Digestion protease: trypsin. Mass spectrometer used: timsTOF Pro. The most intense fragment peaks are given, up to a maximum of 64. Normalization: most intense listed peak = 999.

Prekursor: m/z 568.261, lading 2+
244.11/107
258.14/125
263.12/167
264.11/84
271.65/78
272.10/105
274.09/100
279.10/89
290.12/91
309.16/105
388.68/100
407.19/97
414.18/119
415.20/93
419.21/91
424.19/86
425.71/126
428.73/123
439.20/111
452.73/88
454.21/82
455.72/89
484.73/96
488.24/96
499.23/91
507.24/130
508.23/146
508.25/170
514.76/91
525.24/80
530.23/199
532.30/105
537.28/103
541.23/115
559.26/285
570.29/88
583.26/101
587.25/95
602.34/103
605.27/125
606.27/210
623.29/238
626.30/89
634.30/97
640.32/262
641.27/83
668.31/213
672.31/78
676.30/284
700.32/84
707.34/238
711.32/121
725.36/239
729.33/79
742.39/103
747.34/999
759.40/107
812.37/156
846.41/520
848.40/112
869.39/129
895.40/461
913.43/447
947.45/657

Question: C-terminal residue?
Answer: It is glycine (G).

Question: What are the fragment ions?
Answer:
605.27,y6
676.30,y7 +A
747.34,y8 +A
846.41,y9 +V
947.45,y10 +T
290.12,b3 +GMT
668.31,b7
812.37,b9 +GS
729.33,y8-H2O
272.10,b3-H2O
895.40,b10-H2O
640.32,a7
559.26,prec-H2O^2

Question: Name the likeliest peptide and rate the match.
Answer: GMTVAAHGSTFG (confident, 99%)

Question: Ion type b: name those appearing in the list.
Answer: b3, b7 and b9.

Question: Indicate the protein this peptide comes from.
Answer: Acetylornithine aminotransferase 2 (argD2, Q9A652), residues 274 to 285.

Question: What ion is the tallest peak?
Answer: The peak at m/z 747.34 is the ion y8, which here means the last 8 residues (AAHGSTFG), charge 1+.

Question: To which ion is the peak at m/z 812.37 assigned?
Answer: The peak at m/z 812.37 is the ion b9, which here means the first 9 residues (GMTVAAHGS), charge 1+.